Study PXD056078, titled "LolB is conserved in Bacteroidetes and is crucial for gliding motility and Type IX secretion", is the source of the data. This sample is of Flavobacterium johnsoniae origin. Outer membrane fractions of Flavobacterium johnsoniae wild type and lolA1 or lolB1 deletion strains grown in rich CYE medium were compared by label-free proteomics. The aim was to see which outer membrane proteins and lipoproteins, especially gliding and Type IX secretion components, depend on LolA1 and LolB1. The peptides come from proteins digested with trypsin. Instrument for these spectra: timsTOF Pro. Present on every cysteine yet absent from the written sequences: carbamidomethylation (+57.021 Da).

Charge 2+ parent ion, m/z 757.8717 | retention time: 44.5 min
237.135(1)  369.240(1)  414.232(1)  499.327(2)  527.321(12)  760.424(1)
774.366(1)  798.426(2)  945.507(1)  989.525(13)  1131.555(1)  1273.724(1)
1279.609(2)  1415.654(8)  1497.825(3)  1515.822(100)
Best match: VHFDAFGFNYLGK - 90%
PTMs: none
Elemental formula: C74H99N17O18
Precursor mass error: -4.3 ppm
Matched intensity: 10%
Backbone bonds with an ion: 6 of 12
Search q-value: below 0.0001
Taxon: Flavobacterium johnsoniae
Observed mass: 1513.729 Da
Order not shown by the fragments: D4-A5, F8-K13
Interpreted peaks:
237.135: b2
774.366: b7
798.426: y7
945.507: y8
1131.555: y10
1415.654: y12